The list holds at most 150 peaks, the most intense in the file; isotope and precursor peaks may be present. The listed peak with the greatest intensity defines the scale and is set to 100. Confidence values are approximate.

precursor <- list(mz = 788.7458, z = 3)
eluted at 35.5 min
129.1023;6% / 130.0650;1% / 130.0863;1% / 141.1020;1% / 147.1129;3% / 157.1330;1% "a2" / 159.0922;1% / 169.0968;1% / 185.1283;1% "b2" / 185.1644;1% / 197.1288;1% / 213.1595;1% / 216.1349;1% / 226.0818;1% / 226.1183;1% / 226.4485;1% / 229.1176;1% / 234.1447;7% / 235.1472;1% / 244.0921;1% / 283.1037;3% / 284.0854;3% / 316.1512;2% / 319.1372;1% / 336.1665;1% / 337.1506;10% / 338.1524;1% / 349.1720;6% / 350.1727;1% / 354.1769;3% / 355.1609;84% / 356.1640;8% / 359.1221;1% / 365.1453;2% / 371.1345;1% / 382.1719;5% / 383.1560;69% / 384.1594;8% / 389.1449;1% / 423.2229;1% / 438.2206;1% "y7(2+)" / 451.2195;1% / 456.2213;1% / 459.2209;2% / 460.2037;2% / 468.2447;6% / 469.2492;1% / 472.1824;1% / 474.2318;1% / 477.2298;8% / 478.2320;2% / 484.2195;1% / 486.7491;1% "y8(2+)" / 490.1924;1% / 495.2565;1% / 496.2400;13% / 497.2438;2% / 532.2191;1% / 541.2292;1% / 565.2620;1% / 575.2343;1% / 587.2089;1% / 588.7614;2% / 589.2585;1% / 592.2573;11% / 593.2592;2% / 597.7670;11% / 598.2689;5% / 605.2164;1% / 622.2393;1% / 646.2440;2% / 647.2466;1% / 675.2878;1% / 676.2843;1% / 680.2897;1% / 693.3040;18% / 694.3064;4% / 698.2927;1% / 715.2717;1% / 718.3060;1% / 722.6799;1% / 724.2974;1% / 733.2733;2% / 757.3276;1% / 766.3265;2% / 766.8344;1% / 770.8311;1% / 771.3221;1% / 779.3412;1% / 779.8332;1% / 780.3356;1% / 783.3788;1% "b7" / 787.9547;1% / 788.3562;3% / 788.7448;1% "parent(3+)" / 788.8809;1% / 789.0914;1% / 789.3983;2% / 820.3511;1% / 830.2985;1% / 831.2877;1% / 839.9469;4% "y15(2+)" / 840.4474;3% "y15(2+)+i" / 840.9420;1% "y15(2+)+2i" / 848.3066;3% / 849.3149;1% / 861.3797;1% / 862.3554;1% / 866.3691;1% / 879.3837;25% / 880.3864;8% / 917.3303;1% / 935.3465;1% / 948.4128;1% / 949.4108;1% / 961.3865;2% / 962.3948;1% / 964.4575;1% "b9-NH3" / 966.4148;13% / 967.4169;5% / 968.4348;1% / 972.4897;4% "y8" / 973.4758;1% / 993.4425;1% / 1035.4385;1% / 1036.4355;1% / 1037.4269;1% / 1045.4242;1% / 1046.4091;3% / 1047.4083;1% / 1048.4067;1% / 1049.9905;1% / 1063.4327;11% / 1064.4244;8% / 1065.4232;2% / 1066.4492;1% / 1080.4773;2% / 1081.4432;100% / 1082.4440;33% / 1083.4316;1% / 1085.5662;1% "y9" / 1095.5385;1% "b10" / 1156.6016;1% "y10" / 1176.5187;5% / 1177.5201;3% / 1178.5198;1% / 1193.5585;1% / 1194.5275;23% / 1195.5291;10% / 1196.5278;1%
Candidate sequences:
  AIEDEKPPTNIALPHEGLTYR 60%

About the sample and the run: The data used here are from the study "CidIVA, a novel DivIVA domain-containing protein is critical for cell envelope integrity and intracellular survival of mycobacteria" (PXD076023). Recorded for this sample: organism: Mycobacterium smegmatis; material: cell lysate immunoprecipitate; treatment: anti-FLAG pull-down; time: 12 h growth. Digest: trypsin. Fragmentation by HCD; spectra measured on orbitrap.